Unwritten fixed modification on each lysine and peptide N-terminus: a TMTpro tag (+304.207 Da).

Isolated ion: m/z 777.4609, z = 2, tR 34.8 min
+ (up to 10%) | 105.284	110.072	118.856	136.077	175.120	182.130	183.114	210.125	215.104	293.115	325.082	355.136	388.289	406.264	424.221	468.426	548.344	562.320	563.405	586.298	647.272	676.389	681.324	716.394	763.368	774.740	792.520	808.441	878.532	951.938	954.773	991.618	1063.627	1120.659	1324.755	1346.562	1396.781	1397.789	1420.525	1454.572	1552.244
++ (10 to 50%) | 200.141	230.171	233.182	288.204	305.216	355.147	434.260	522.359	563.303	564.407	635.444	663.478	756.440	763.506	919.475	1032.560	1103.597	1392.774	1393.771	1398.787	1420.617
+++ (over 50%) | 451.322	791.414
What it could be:
  EELDQLAK, 0.99
PTMs: only the fixed ones
Share of listed intensity explained: 48%
Protein's organism: Mus musculus
Residues the ladder does not order: none
Annotation:
* 305.216 = intact tag
* 406.264 = a_1
* 434.260 = b_1
* 451.322 = y_1
* 522.359 = y_2
* 563.303 = b_2
* 635.444 = y_3
* 676.389 = b_3
* 763.506 = y_4
* 791.414 = b_4
* 878.532 = y_5
* 919.475 = b_5
* 991.618 = y_6
* 1032.560 = b_6
* 1103.597 = b_7
* 1120.659 = y_7

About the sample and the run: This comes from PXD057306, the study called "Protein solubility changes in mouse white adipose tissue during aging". Species of origin: Mus musculus. Experimental condition: run type: fraction series; material: white adipose tissue; fraction: basic pH reverse phase fraction 19. The proteins were cleaved with trypsin. MS instrument: Q Exactive HF | fragmentation: HCD.